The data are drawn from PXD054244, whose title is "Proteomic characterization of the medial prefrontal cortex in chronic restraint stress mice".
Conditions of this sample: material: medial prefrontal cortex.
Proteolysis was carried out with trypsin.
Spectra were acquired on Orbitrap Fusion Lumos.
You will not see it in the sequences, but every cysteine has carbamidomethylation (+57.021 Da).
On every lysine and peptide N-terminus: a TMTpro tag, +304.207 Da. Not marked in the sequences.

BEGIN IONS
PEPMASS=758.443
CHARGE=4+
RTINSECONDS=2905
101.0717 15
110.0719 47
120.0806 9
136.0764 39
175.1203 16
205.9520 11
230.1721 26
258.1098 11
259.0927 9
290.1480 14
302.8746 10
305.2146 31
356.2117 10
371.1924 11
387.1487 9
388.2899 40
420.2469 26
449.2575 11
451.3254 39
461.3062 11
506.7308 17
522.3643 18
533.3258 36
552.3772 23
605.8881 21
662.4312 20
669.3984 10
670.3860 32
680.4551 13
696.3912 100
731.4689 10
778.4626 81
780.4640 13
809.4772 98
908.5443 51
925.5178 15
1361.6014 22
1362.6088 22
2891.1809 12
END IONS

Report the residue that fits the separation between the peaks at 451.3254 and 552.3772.
The residue mass of threonine (T) is 101.0477, which matches the gap of 101.0518.

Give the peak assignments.
101.0717 is Q immonium, 110.0719 is H immonium, 136.0764 is Y immonium, 258.1098 is int QE, 259.0927 is int EE, 305.2146 is intact tag, 371.1924 is int LQE, 420.2469 is b1, 451.3254 is y1, 533.3258 is b2, 552.3772 is y2, 605.8881 is y5++, 662.4312 is y6++, 696.3912 is b3, 778.4626 is y4, 809.4772 is b4, 908.5443 is b5

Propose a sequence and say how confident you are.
{"DLYLVLQEEYHLKPETK": "99%"}